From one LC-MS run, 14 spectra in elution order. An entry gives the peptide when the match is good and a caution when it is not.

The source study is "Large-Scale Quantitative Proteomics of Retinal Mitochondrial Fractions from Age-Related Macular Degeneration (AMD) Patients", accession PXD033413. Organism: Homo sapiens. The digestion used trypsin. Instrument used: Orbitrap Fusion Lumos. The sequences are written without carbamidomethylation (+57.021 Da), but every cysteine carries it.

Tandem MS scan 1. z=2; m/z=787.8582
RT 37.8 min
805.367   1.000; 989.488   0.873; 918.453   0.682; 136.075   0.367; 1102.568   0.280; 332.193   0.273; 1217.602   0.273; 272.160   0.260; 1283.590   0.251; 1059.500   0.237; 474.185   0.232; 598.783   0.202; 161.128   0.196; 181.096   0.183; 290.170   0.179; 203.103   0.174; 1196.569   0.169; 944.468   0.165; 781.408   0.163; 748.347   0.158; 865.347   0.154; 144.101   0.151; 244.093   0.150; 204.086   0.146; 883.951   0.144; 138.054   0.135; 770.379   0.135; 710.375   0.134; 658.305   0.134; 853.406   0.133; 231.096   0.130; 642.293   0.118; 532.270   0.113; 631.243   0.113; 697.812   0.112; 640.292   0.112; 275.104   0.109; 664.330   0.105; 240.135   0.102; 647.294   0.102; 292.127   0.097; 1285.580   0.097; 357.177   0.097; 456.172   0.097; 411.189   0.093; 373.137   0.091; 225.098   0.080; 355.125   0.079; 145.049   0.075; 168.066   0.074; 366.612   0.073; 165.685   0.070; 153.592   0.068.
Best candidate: YQSHDYAFSSVEK[Methyl] 0.65 or YQSHDYAFSSVE[Methyl]K 0.25
Source protein: Prenylcysteine oxidase 1 (PCYOX1, Q9UHG3)
Peaks accounted for, taking the likeliest candidate: imm(Y) at 136.08, y2-H2O at 272.16, y11 at 1283.59, y9 at 1059.50, y10++ at 598.78, y1 at 161.13, y2 at 290.17, y10 at 1196.57, y8 at 944.47, y7 at 781.41, b7 at 865.35, y1-NH3 at 144.10, y6 at 710.38, y11++ at 642.29, b5 at 631.24, y12-NH3++ at 697.81, b2-NH3 at 275.10, b2 at 292.13

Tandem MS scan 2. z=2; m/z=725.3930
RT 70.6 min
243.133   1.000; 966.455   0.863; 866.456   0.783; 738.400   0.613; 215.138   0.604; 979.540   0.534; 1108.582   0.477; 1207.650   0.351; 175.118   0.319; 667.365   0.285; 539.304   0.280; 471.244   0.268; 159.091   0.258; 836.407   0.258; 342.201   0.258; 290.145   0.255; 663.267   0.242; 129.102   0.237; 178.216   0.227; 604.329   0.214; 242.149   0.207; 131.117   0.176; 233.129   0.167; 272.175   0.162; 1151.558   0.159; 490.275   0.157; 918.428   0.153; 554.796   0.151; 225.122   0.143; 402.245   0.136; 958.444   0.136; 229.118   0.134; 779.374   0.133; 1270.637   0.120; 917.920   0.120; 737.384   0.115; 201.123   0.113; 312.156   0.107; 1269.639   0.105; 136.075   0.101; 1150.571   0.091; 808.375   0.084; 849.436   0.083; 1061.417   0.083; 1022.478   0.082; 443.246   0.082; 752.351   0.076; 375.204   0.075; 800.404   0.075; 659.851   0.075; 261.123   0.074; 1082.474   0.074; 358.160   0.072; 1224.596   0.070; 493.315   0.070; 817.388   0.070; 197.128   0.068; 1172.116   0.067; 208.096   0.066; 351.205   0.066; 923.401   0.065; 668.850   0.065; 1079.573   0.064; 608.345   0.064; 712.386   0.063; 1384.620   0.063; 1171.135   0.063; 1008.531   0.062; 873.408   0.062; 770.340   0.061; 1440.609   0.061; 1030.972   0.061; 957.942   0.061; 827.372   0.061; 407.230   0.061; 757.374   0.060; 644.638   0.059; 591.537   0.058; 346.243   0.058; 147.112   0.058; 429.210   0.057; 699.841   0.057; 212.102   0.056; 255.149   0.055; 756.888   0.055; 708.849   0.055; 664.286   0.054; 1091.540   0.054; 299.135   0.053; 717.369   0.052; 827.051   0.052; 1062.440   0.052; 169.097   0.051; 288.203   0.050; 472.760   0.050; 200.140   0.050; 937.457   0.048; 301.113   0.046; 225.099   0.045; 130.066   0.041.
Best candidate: LEVELQAQHNLR 0.99
Intensity explained: 50%
Peaks accounted for: b2 at 243.13, y7 at 866.46, y6 at 738.40, a2 at 215.14, y8 at 979.54, y9 at 1108.58, y10 at 1207.65, y1 at 175.12, y5 at 667.37, y4 at 539.30, b4 at 471.24, b3 at 342.20, y10++ at 604.33, int. LQ at 242.15, y8++ at 490.28, y9++ at 554.80, b2-H2O at 225.12, y3 at 402.25, int. EV at 229.12, int. EV-CO at 201.12, y7-NH3 at 849.44, a4 at 443.25, y11-H2O++ at 659.85, int. EVE at 358.16, y11++ at 668.85, b6 at 712.39, y2 at 288.20

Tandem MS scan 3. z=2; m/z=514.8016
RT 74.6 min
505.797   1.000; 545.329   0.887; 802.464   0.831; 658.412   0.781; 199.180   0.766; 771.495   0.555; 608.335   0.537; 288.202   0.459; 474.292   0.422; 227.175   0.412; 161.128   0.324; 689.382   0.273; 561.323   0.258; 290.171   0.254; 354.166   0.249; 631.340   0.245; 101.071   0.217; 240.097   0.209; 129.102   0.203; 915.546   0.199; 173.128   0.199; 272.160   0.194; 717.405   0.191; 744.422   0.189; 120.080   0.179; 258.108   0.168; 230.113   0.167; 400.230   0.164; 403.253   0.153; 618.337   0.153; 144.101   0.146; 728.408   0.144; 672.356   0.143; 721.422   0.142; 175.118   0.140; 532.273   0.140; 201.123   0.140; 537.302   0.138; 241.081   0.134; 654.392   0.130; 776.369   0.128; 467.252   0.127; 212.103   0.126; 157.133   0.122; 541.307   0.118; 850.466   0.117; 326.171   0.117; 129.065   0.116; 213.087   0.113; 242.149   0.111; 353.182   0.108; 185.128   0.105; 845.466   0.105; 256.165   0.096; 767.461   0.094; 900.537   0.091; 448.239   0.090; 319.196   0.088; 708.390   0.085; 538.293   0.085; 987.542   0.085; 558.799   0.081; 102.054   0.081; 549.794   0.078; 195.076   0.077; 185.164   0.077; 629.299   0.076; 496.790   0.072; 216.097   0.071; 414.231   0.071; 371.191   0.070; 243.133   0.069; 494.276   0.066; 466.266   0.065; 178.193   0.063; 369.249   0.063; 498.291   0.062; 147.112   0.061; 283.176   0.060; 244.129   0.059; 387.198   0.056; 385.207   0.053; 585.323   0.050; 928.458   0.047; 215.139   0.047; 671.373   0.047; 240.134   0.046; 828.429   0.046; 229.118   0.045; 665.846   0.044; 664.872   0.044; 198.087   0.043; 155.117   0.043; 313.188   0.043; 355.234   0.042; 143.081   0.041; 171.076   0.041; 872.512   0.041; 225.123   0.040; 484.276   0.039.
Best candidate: QEILAALE[Methyl]K 0.80 or QEILAALEK[Methyl] 0.05
Source protein: Prosaposin (PSAP, P07602)
Peaks accounted for, taking the likeliest candidate: parent-H2O++ at 505.80, y5 at 545.33, y6 at 658.41, int. IL-CO at 199.18, y7 at 771.50, b6-H2O at 608.34, y4 at 474.29, int. IL at 227.18, y2 at 290.17, b3-NH3 at 354.17, a1 at 101.07, b2-H2O at 240.10, y1-H2O at 129.10, y2-H2O at 272.16, b2 at 258.11, a2 at 230.11, y3 at 403.25, b7-H2O at 721.42, b5-H2O at 537.30, b2-NH3 at 241.08, b4-NH3 at 467.25, int. LA-CO at 157.13, b3-H2O at 353.18, int. LA at 185.13, int. LAA at 256.17, y8 at 900.54, imm(E) at 102.05, b3 at 371.19, int. EI at 243.13, b4-H2O at 466.27, int. ILAA at 369.25, y1 at 147.11, int. EI-CO at 215.14, int. AA at 143.08, int. EI-H2O at 225.12, b4 at 484.28

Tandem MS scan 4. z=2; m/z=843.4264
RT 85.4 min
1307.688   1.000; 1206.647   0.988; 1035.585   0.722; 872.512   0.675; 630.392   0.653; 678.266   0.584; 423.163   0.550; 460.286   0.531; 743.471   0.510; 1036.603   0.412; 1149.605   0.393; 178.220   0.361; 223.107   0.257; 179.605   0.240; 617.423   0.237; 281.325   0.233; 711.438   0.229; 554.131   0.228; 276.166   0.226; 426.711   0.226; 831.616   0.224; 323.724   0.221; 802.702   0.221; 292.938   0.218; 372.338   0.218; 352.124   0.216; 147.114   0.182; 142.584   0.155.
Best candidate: YSQTGNYELAVALSR[Methyl] 0.85
Intensity explained: 55% | Source protein: Dolichyl-diphosphooligosaccharide--protein glycosyltransferase 48 kDa subunit (DDOST, P39656)
Peaks accounted for: y12 at 1307.69, y11 at 1206.65, y9 at 1035.59, y8 at 872.51, y6 at 630.39, y4 at 460.29, y7 at 743.47, y10 at 1149.61, a2 at 223.11, y2 at 276.17

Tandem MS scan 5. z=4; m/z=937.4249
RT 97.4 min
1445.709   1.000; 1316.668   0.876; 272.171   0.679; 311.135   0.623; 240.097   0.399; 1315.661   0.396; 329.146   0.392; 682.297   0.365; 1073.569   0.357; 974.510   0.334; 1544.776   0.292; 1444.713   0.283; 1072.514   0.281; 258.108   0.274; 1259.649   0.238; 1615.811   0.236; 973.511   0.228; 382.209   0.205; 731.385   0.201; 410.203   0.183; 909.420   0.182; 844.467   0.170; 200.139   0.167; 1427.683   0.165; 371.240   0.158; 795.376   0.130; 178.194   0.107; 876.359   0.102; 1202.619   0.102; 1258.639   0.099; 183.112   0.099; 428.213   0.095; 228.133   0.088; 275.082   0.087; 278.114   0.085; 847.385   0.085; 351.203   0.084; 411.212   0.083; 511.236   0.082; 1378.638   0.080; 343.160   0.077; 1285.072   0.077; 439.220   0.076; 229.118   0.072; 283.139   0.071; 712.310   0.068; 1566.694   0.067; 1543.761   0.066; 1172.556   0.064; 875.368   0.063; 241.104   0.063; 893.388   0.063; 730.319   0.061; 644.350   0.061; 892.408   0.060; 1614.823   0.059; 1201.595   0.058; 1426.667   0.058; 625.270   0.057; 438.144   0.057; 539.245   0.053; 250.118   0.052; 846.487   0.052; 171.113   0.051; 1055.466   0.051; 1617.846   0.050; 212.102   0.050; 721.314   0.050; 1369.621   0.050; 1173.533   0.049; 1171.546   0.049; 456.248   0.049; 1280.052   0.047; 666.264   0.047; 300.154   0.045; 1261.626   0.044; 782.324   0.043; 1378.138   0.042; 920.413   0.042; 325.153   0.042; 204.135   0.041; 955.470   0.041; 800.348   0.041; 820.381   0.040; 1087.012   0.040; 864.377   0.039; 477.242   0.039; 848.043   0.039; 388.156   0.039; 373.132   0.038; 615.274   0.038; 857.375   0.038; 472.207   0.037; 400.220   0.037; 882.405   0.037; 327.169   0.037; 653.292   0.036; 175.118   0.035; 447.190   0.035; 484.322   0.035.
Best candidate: QVDLCNYVSVN[Ammonia-loss]GATAHPHIENDGTVYNIGNCFGK 0.55 or QVDLCNYVSVNGATAHPHIEN[Ammonia-loss]DGTVYNIGNCFGK 0.10
Peaks accounted for, taking the likeliest candidate: y6 at 682.30, y8 at 909.42, a2 at 200.14, y27++ at 1427.68, y7 at 795.38, b7-NH3 at 876.36, b2 at 228.13, y3 at 351.20, y4 at 511.24, y26++ M+1 at 1378.64, b3 at 343.16, y24++ at 1285.07, b4-NH3 at 439.22, b6-H2O at 712.31, y21++ at 1172.56, b7-H2O at 875.37, b7 at 893.39, b6 at 730.32, b25+++ at 892.41, y13-H2O at 1426.67, y5 at 625.27, y9-NH3 at 1055.47, y26-NH3++ at 1369.62, y10 at 1171.55, b4 at 456.25, b24-NH3++ at 1280.05, y26++ at 1378.14, b3-H2O at 325.15, y2 at 204.14

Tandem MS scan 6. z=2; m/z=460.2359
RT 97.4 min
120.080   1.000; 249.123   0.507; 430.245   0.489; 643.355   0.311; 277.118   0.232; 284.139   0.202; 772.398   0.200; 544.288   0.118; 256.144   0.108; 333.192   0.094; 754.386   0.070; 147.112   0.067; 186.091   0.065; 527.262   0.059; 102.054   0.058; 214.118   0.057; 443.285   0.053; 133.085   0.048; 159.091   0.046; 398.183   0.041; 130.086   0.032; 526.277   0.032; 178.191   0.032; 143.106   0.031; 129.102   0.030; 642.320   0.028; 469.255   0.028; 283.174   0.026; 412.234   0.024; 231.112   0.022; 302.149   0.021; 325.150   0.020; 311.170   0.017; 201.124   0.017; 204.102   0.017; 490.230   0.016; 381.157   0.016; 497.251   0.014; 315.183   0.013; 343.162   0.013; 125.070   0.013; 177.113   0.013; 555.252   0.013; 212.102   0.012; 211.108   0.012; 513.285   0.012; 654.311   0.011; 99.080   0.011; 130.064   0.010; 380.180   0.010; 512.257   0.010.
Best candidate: FEVNPWK 0.99
Intensity explained: 88% | Source protein: Adipocyte plasma membrane-associated protein (APMAP, Q9HDC9)
Peaks accounted for: imm(F) at 120.08, a2 at 249.12, y3 at 430.25, y5 at 643.36, b2 at 277.12, int. PW at 284.14, y6 at 772.40, y4 at 544.29, int. PW-CO at 256.14, y2 at 333.19, y6-H2O at 754.39, y1 at 147.11, y4-NH3 at 527.26, imm(E) at 102.05, int. VN at 214.12, imm(W) at 159.09, int. NPW at 398.18, y1-NH3 at 130.09, y4-H2O at 526.28, y1-H2O at 129.10, y3-H2O at 412.23, int. EVN-H2O at 325.15, int. VNP at 311.17, b4 at 490.23, int. VNPW at 497.25, y2-H2O at 315.18, int. EVN at 343.16, int. NP at 212.10

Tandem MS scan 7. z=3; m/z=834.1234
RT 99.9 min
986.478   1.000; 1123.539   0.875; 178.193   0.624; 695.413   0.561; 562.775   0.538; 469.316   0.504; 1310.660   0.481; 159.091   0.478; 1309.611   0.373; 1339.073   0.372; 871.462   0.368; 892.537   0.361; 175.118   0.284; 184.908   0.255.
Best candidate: RPIINTPVVSISVHDDEELLPR picked at isotope +1 0.60
Peaks accounted for: y8 at 986.48, y9 at 1123.54, b6 at 695.41, y7 at 871.46, y1 at 175.12

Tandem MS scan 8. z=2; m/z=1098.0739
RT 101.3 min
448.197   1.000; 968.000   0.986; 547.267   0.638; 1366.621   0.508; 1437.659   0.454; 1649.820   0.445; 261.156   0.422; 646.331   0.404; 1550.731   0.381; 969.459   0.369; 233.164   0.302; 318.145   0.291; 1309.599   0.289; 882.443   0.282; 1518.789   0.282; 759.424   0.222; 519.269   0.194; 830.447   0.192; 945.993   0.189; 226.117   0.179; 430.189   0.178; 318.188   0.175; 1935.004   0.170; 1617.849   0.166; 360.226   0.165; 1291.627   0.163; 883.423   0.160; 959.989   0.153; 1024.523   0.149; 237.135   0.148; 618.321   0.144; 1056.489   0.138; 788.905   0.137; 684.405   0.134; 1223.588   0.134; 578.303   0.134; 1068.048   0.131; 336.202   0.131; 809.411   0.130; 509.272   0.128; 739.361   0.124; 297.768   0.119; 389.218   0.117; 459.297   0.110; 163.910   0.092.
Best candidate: FLPGYVGGIQEGAVTPAGVVNK + a sodium ion in place of a proton (+21.982 Da) (site open) 0.40
Peaks accounted for: y20++ at 968.00, b2 at 261.16, y13++ at 646.33, a2 at 233.16, int. PGY at 318.15, y18-NH3++ at 882.44, y16 at 1518.79, int. PAG at 226.12, b20 at 1935.00, y17 at 1617.85, y3 at 360.23, y21++ at 1024.52, y7 at 684.41, b12-NH3 at 1223.59, b5 at 578.30, y4 at 459.30

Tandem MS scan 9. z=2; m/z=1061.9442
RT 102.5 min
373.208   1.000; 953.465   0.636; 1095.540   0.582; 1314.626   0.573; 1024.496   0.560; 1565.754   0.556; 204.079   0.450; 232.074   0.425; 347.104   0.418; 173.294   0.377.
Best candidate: CADGEYNSMAAAFFNTPEK 0.90
Intensity explained: 73% | Source protein: H(+)/Cl(-) exchange transporter 7 (CLCN7, P51798)
Peaks accounted for: y3 at 373.21, y8 at 953.47, y10 at 1095.54, y9 at 1024.50, a2 at 204.08, b2 at 232.07, b3 at 347.10

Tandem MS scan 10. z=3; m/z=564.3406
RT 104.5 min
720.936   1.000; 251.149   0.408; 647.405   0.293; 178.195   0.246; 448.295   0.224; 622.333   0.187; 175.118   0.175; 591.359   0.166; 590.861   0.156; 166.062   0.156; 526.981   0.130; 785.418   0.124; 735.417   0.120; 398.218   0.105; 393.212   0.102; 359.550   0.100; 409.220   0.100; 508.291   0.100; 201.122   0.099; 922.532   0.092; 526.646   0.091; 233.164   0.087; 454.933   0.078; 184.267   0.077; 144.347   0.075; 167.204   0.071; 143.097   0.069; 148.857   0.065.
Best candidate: LHFIIGN[Deamidated]GILRPALR 0.85
Intensity explained: 59% | Source protein: Unconventional myosin-VIIa (MYO7A, Q13402)
Peaks accounted for: y13++ at 720.94, b2 at 251.15, y12++ at 647.41, y8++ at 448.30, y1 at 175.12, y11++ M+1 at 591.36, y11++ at 590.86, y14+++ M+1 at 526.98, b3 at 398.22, y14+++ at 526.65

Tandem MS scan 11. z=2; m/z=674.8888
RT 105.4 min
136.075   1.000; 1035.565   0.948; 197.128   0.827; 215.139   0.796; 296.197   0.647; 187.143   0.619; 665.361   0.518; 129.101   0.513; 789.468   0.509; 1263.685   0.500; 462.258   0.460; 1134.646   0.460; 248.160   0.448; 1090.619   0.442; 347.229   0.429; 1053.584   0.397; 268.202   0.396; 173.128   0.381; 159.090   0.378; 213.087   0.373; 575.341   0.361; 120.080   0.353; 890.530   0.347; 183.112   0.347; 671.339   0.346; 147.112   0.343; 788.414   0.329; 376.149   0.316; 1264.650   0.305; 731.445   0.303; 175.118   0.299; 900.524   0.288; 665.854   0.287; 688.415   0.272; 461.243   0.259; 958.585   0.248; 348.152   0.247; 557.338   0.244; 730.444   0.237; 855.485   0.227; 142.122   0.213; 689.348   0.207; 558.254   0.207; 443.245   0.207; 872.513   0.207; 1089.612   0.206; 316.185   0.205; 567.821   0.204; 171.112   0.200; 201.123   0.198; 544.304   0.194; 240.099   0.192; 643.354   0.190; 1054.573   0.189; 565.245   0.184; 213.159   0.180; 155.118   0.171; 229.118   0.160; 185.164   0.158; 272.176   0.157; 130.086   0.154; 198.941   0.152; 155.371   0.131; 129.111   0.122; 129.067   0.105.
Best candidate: unknown

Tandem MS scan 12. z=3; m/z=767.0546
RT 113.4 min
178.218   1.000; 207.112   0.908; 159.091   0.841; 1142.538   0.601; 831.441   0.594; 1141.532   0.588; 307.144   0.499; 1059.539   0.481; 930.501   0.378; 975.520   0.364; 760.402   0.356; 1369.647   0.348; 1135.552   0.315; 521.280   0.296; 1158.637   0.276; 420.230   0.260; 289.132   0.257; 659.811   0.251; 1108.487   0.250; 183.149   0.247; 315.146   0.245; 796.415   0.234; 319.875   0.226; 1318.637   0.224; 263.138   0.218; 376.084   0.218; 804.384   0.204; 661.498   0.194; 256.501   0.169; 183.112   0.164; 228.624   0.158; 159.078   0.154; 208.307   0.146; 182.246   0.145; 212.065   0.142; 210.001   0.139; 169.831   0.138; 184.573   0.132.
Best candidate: AYWQVHLDQVEVAS[Dehydrated]GLTLCK 0.35
Peaks accounted for: a2 at 207.11, imm(W) at 159.09, b9 M+1 at 1142.54, y8 at 831.44, b9 at 1141.53, y2 at 307.14, y10 at 1059.54, y9 at 930.50, y7 at 760.40, b11 at 1369.65, y4 at 521.28, y11 at 1158.64, y3 at 420.23, y2-H2O at 289.13, int. WQ at 315.15

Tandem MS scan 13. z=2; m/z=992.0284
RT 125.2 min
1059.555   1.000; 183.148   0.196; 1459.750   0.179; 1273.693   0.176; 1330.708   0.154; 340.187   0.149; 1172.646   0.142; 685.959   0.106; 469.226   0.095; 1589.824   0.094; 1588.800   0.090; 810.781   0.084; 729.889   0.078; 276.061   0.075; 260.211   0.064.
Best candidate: IAPLEEGTLPFNLAE[Methyl]AQR 0.25 or IAPLEEGTLPFNLAEAQR[Methyl] 0.10
Peaks accounted for, taking the likeliest candidate: y9 at 1059.56, y13 at 1459.75, y11 at 1273.69, y12 at 1330.71, int. PLE at 340.19, y10 at 1172.65, int. PLEE at 469.23, y14 at 1588.80

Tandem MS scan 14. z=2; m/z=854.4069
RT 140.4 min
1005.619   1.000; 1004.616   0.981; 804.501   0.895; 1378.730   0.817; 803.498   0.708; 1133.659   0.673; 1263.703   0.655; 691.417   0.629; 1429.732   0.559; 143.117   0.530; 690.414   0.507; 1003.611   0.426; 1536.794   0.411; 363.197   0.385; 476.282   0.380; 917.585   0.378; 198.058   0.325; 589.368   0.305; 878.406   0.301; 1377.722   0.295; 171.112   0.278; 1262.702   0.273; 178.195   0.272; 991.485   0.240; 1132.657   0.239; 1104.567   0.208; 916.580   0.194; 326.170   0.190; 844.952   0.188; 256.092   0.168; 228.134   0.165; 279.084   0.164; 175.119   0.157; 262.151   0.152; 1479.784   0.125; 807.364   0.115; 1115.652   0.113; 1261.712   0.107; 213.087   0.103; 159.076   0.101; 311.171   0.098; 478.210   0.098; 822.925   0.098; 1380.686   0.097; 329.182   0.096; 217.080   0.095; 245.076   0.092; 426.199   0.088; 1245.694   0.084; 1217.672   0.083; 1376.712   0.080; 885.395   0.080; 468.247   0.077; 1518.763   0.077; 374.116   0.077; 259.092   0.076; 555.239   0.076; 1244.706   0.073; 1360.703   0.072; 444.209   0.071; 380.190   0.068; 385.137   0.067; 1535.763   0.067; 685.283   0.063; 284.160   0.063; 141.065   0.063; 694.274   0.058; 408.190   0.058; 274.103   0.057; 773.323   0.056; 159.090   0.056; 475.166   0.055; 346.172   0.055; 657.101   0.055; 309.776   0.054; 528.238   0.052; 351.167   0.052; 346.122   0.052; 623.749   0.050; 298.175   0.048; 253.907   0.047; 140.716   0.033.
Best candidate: MM[Oxidation]PDILLALTDDMGR 0.70 or M[Oxidation]MPDILLALTDDMGR 0.20
Source protein: Lecithin retinol acyltransferase (LRAT, O95237)
Peaks accounted for, taking the likeliest candidate: y13 at 1429.73, y8 at 878.41, y9 at 991.49, y10 at 1104.57, b2 at 279.08, y1 at 175.12, y7 at 807.36, y4 at 478.21, y11 at 1217.67, y6 at 694.27